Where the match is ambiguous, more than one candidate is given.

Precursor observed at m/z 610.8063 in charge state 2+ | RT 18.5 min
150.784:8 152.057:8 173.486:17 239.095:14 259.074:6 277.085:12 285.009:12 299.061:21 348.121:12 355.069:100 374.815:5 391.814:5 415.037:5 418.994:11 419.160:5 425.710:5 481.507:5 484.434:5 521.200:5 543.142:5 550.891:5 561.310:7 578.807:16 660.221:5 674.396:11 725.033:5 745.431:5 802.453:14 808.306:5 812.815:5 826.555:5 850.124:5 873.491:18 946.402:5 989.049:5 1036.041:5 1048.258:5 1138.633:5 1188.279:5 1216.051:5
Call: M[Oxidation]EAAGALGSNKR
Match confidence: 99%
Competing matches: none
Monoisotopic mass: 1219.5979 Da
Matched intensity: 26%
Protein's organism: Chlamydomonas reinhardtii
Observed mass: 1219.598 Da
Residues the ladder does not order: M1-E2, G8-R12
Annotation:
- y5, 561.310
- y6, 674.396
- y7, 745.431
- y8, 802.453
- y9, 873.491
- b2, 277.085
- b3, 348.121
- b4, 419.160
- b2-H2O, 259.074
- p-CH4SO^2, 578.807

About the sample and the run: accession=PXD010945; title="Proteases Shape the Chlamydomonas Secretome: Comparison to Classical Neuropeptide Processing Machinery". Source organism: Chlamydomonas reinhardtii. Sample details: material: soluble secretome of mating gametes; extract: SDS-PAGE gel slice, tryptic digest. Digestion was done with trypsin. MS used: Orbitrap Fusion.